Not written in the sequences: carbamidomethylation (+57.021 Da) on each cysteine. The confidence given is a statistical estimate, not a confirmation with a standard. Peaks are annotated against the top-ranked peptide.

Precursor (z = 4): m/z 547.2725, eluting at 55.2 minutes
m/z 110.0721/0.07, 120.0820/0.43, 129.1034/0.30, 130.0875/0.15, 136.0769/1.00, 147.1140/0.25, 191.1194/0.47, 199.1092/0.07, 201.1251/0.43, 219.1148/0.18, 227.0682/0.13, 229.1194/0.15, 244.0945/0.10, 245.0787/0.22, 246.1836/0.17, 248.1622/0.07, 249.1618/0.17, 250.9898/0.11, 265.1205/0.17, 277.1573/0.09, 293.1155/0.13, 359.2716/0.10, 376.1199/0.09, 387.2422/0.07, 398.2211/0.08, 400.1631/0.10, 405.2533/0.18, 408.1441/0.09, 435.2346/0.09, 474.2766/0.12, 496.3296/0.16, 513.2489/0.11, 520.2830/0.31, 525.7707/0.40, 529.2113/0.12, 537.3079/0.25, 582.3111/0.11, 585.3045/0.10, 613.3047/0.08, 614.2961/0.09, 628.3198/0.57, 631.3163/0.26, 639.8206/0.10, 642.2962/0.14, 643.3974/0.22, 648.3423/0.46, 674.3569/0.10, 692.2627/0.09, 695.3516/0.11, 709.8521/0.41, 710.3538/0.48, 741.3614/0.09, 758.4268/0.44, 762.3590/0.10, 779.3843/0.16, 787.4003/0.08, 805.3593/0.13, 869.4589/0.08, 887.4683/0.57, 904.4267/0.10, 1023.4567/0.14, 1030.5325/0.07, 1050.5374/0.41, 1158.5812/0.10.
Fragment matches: y1 +K (147.1140) | y2 +V (246.1836) | y3 +I (359.2716) | y4 +H (496.3296) | y5 +F (643.3974) | y6 +D (758.4268) | y7 +E (887.4683) | y8 +Y (1050.5374) | y8²⁺ (525.7707) | y9²⁺ +L (582.3111) | y10²⁺ +D (639.8206) | b3 +KYL (405.2533) | b4 +D (520.2830) | b5 +Q (648.3423) | b6 +M (779.3843) | b8 +ED (1023.4567) | y1-H2O (129.1034) | y1-NH3 (130.0875) | y7-H2O (869.4589) | y7-H2O²⁺ (435.2346) | y11-H2O²⁺ (695.3516) | b3-H2O (387.2422) | b5-NH3 (631.3163) | b6-NH3 (762.3590) | LD-CO internal (201.1251) | ED-H2O internal (227.0682) | LD internal (229.1194) | DQ internal (244.0945) | ED internal (245.0787) | YL-CO internal (249.1618) | YE-CO internal (265.1205) | YL internal (277.1573) | YE internal (293.1155) | MED internal (376.1199) | FHI internal (398.2211) | DFH internal (400.1631) | YED internal (408.1441) | DFHI internal (513.2489) | EDFH internal (529.2113) | Imm-H (110.0721) | Imm-F (120.0820) | Imm-Y (136.0769)
Peptide call: KYLDQMEDLYEDFHIVK - firm
Modified residues: none; Formula: C100H148N22O31S; Error: +9.5 ppm; From protein: ATPase GET3 (GET3, O43681); Organism: Homo sapiens; Neutral mass: 2185.061 Da; Order not shown by the fragments: K1-L3

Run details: Sample organism: Homo sapiens. Fragmentation mode: HCD.